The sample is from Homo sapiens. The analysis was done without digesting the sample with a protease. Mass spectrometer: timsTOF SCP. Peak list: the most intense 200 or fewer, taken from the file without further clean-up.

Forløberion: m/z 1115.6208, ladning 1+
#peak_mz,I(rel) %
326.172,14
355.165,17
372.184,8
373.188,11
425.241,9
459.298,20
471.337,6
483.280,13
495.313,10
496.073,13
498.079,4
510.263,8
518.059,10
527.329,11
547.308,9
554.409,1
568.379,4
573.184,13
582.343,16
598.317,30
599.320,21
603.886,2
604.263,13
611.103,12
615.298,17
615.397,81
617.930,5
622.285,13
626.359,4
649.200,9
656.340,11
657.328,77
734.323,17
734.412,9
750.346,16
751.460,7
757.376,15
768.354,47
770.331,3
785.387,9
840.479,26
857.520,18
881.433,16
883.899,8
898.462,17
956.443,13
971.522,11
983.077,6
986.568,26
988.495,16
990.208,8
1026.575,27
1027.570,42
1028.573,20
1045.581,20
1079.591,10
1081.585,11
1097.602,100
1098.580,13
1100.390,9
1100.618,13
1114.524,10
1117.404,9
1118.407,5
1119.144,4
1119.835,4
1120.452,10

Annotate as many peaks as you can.
y4 459.298
y5 615.397
y7 857.520
y8 986.568
b3 372.184
b5 657.328
b6 785.387
b7 898.462
b8 1026.575
y7-NH3 840.479
b6-NH3 768.354
b7-NH3 881.433
prec-H2O 1097.602
prec-NH3 1098.580

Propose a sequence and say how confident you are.
1) EEIERQLKA, 99%

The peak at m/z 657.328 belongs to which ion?
m/z 657.328 = b5; the first 5 residues (EEIER), charge 1+.